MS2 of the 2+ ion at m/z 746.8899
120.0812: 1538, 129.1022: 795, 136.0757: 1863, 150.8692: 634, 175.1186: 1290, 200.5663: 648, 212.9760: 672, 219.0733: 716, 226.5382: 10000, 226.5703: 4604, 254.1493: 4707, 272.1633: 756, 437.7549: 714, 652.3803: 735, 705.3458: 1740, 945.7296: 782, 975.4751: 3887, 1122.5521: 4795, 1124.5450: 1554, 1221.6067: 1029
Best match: GTLVFGNVWNMVR
Probability: 0.65
Could also be: GTIVFGNVWNMVR (prob. 0.20)
Peaks accounted for, assuming the first:
  175.1186 y1
  705.3458 y5
  975.4751 y8
  1122.5521 y9
  1221.6067 y10
  272.1633 b3
  254.1493 b3-H2O
  120.0812 Imm-F

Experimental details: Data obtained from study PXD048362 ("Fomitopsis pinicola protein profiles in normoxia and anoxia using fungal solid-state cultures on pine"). The sample was prepared from Fomitopsis pinicola. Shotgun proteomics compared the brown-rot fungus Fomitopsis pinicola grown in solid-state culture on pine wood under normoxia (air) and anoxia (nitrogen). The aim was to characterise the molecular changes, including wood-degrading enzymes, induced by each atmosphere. Cleaved with trypsin. The instrument used was Orbitrap Exploris 480.